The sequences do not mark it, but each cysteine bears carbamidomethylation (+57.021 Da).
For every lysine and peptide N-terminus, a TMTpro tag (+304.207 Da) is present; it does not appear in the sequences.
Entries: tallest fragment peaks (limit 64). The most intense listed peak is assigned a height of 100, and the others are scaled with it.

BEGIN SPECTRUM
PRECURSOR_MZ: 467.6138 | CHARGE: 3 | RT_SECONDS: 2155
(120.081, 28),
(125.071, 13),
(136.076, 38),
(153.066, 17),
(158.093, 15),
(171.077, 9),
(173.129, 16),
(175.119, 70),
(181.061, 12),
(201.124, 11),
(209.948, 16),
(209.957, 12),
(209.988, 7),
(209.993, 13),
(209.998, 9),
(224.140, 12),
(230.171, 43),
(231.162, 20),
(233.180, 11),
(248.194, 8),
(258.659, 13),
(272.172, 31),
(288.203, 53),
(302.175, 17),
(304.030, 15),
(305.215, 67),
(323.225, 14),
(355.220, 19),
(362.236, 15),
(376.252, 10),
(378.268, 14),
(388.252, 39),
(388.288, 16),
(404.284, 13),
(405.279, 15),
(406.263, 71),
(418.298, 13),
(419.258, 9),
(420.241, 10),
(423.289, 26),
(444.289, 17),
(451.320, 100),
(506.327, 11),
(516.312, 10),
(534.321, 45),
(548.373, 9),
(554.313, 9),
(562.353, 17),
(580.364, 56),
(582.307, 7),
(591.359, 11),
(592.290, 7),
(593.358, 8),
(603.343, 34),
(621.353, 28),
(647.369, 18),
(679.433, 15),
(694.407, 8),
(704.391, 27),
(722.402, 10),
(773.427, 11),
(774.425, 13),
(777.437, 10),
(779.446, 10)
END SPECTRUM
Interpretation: TQSTVEK
Certainty: secure, 99%
Close rivals: -
Modifications: only the fixed ones | Molecular formula: C48[13C]14H107N11[15N]4O20 | Monoisotopic mass: 1399.8168 Da | Precursor mass error: +2.0 ppm | Cleavages seen: 6 of 6 | Protein's organism: Rattus norvegicus | Measured neutral mass: 1399.820 Da | Order taken from the database: none
Annotated peaks: 305.22 (cleaved tag) | 378.27 (a1) | 406.26 (b1) | 451.32 (y1) | 506.33 (a2) | 516.31 (b2-H2O) | 534.32 (b2) | 562.35 (y2-H2O) | 580.36 (y2) | 593.36 (a3) | 603.34 (b3-H2O) | 621.35 (b3) | 679.43 (y3) | 694.41 (a4) | 704.39 (b4-H2O) | 722.40 (b4)

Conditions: Derived from Rattus norvegicus. Male Wistar rats were fed the direct thyroid toxicant propylthiouracil or the indirect toxicant phenytoin at two doses for 2 or 4 weeks, or 4 weeks plus 2 weeks recovery, with vehicle-diet controls, to study thyroid toxicity by multi-omics. Liver and thyroid proteomes were measured in TMTpro 16-plex mixes, each combining treatment groups, controls and a pooled reference. The runs here are the two fractions of one liver TMT mix. Tissue lysed in RIPA buffer with inhibitors; SP3 digestion with trypsin; TMTpro 16-plex labelling; two fractions; nano-LC (UltiMate 3000, NanoMate ESI) on Q Exactive HF, top-15 data-dependent acquisition. Recorded for this sample: strain: Wistar (RjHan:WI), male; material: liver; fraction: 1. The peptides result from digestion with trypsin. Setup: Q Exactive HF, HCD.